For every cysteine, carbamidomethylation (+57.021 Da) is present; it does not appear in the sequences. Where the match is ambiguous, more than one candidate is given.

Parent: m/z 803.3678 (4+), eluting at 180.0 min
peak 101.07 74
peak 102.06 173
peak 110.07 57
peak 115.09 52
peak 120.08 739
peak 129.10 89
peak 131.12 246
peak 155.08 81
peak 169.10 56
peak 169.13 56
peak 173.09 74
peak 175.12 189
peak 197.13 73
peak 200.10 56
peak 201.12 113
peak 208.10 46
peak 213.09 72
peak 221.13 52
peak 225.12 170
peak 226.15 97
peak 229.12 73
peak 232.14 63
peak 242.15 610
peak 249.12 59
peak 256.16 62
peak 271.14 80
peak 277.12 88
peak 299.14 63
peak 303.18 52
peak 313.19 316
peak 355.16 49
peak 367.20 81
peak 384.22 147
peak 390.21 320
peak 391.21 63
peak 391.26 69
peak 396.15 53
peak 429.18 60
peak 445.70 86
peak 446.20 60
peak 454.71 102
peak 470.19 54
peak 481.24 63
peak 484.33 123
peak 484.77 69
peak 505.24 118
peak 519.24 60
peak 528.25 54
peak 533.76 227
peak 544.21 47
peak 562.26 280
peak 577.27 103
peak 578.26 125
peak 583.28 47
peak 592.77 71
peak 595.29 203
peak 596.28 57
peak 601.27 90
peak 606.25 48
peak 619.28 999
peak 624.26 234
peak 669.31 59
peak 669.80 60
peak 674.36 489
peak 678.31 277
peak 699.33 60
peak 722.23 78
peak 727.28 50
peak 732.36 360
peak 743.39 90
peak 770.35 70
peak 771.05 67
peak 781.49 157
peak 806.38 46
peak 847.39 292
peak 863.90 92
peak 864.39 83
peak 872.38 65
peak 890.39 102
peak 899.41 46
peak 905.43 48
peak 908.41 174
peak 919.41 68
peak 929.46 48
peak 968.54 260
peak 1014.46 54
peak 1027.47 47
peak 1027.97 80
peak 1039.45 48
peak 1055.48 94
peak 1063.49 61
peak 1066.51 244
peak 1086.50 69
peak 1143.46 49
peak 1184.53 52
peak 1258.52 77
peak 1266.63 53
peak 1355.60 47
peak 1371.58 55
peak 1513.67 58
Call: QSHLEPDTFEATQDDMVTVPKS(ph)PPAYAR
Posterior probability: 90%
Other contenders: n/a
Explained intensity: 50%
Bonds covered: 11 of 27
Protein match: SH2 domain-containing protein 3C (SH2D3C, Q8N5H7)
Position in protein: 42-69
Order not fixed by the main ion series: Q1-E5, P6-T8, A11-Q13, D15-V17, P20-S22, P23-A27
Interpreted peaks: 101.07 a(1), 102.06 imm E, 110.07 imm H, 120.08 imm F, 155.08 int AT-H2O, 169.10 int PA, 169.13 int VP-CO, 173.09 int AT, 175.12 y(1), 197.13 int VP, 201.12 int VT, 213.09 int PD, 221.13 int TF-CO, 226.15 int PK, 249.12 int TF, 277.12 int FE, 391.21 y(3)-H2O, 445.70 b(8)-H2O^2, 446.20 b(8)-NH3^2, 454.71 b(8)^2, 484.77 y(9)-H3PO4^2, 519.24 b(9)-H2O^2, 528.25 b(9)^2, 533.76 y(9)^2, 577.27 b(5)-H2O, 578.26 b(5)-NH3, 583.28 y(10)^2, 592.77 b(10)^2, 595.29 b(5), 619.28 b(11)-H2O^2, 669.80 b(12)-H2O^2, 674.36 y(6), 743.39 y(7)-H3PO4, 806.38 y(14)^2, 863.90 y(15)^2, 890.39 b(8)-H2O, 908.41 b(8), 919.41 y(16)-NH3^2, 929.46 y(17)-H3PO4^2, 968.54 y(9)-H3PO4, 1055.48 b(9), 1066.51 y(9), 1184.53 b(10), 1266.63 y(11)

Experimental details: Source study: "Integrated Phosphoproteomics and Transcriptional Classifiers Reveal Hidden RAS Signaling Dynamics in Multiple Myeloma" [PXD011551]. Source organism: Homo sapiens. Phosphoproteomics of human multiple myeloma cell lines to study RAS-related signaling. Here two lines, MM.1S and AMO-1, are profiled in three biological replicates each, label-free. Sample conditions: health: multiple myeloma; strain: AMO-1; extract: phosphopeptide enrichment (Fe3+-IMAC). Digestion: trypsin. Fragment spectra were generated by HCD and measured on Q Exactive Plus.